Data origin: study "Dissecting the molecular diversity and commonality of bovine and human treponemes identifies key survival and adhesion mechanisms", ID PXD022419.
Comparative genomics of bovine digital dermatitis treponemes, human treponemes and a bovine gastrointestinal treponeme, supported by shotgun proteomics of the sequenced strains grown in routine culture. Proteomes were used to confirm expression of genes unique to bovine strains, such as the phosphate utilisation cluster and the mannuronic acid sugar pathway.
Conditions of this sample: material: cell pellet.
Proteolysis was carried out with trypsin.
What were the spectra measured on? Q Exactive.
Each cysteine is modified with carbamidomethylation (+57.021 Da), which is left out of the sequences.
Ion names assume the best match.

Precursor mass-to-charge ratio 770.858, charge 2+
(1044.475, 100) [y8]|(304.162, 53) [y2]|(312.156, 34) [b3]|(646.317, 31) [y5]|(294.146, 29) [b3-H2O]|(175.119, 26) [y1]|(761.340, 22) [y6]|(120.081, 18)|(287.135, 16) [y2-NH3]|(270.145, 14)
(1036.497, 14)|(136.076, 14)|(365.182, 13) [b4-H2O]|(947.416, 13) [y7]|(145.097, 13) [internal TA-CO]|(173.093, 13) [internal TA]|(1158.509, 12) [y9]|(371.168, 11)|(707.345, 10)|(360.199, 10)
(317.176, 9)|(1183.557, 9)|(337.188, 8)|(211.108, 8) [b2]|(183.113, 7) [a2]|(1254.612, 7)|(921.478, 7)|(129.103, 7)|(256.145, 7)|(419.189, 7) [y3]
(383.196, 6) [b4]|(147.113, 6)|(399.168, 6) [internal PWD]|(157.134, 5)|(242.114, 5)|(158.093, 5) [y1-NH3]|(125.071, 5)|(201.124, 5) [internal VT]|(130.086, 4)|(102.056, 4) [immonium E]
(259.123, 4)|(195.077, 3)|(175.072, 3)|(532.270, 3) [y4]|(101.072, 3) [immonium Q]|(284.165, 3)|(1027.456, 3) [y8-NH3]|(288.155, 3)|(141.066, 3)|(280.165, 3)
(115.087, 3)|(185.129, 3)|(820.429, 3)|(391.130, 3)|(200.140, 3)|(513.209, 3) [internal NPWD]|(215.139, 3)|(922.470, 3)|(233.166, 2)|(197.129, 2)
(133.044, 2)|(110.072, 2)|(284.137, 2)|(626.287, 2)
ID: [-17.0265]-QVTANPWDNIDER
Match confidence: 0.99
Runners-up: none found
PTMs: cyclisation to pyroglutamate on the N-terminus
Theoretical neutral mass: 1539.6954 Da
Protein: Cytidylate kinase (cmk, A0AA87NSD3)
Location: 588-600
Measured neutral mass: 1539.701 Da
Residues whose order the peaks leave open: Q1-V2
Further peaks fit a co-eluting peptide: SSLAFDTIFAEGQR, charge 2, m/z 771.39; its peaks: 175.07 = b2; 288.16 = b3; 360.20 = y3; 707.35 = y6; 820.43 = y7; 921.48 = y8; 1254.61 = y11